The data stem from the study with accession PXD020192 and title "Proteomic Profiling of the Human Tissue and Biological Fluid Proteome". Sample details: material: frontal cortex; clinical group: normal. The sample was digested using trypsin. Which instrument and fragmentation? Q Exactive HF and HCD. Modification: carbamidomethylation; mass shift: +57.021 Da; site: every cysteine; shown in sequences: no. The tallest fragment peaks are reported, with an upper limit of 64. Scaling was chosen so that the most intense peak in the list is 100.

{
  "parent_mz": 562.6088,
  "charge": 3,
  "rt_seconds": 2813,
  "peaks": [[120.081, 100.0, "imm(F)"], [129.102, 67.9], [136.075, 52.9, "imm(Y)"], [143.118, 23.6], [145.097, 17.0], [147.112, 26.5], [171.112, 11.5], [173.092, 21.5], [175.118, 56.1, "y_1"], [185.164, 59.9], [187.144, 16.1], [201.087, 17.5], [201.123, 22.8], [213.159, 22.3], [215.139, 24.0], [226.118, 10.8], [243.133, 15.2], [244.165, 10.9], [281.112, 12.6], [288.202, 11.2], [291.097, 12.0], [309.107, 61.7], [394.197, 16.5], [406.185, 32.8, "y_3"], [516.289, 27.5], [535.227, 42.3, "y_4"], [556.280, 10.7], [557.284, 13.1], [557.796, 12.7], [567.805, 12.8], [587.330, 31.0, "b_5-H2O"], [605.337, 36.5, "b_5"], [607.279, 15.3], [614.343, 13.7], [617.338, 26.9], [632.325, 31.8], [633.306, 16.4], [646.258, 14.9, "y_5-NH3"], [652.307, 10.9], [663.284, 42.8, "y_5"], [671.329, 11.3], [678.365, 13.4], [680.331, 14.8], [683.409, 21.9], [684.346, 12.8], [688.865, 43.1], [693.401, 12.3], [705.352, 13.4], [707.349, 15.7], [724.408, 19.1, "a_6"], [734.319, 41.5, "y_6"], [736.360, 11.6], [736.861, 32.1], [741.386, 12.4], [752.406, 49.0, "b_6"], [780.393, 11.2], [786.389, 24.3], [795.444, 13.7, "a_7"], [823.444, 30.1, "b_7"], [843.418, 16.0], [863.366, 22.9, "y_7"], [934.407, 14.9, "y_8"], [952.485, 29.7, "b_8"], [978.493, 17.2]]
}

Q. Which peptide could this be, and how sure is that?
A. RYALTFAEAQEACR (0.99)

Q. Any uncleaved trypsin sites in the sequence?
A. Missed sites: 1, after R1.